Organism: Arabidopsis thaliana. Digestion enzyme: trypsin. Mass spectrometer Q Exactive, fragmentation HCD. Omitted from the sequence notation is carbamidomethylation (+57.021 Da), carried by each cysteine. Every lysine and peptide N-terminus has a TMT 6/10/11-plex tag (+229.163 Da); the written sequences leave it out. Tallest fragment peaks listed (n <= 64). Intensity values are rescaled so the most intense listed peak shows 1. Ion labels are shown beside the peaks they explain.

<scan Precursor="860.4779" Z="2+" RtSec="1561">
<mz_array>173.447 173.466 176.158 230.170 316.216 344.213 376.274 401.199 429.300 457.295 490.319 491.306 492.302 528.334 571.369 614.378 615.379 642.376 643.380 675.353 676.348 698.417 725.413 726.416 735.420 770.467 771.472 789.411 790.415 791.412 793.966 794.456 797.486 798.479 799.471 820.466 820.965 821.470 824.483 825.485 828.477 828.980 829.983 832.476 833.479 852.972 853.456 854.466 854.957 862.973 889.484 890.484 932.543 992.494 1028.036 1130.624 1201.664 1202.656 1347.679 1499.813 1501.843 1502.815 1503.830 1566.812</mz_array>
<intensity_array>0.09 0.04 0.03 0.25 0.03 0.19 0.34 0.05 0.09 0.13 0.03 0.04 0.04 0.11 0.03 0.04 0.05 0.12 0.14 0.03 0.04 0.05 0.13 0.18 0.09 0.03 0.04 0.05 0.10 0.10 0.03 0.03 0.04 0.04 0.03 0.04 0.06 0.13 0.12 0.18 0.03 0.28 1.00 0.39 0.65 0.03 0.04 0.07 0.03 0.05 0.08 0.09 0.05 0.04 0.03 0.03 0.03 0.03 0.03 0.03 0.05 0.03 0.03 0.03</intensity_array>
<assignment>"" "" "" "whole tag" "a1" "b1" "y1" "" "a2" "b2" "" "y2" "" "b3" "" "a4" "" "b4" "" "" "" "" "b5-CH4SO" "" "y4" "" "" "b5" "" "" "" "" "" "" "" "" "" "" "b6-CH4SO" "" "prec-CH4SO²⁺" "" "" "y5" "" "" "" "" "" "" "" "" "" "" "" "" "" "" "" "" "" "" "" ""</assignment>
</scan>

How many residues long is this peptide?
Length: 11 residues.

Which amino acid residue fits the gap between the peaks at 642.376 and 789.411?
Observed difference: 147.035. Matching residue: methionine (M) with oxidation. Residue mass: 147.035.

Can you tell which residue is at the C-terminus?
K, that is, lysine.

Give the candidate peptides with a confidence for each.
NIANM[Oxidation]VPPFDK
Posterior probability: 99%

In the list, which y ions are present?
y1, y2, y4 and y5.